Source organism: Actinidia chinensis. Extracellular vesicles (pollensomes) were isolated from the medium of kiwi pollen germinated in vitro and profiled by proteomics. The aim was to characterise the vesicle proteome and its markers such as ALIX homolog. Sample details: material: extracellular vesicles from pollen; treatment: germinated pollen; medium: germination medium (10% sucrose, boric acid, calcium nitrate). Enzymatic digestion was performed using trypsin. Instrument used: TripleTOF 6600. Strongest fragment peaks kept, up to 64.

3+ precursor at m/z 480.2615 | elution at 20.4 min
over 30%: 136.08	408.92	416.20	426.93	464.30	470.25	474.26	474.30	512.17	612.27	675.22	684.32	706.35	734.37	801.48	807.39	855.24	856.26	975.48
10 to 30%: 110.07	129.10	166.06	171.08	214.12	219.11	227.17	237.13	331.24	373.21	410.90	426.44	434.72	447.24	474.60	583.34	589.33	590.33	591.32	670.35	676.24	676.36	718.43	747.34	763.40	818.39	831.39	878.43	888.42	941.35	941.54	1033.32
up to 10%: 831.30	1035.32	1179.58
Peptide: VHKVPATDMEALK
Probability correct: 99%
Other candidates: none in contention
Elemental formula: C63H107N17O19S
Backbone bonds with an ion: 9 of 12
Observed mass: 1437.763 Da
Residues whose order the peaks leave open: K3-V4, M9-E10, L12-K13
Explained peaks: 110.07 (imm(H)) | 237.13 (b2+) | 331.24 (y3+) | 447.24 (y12+++) | 464.30 (b4+) | 474.26 (prec-H2O+++) | 591.32 (y5+) | 670.35 (y12++) | 706.35 (y6+) | 807.39 (y7+) | 878.43 (y8+) | 975.48 (y9+) | 1179.58 (b11+)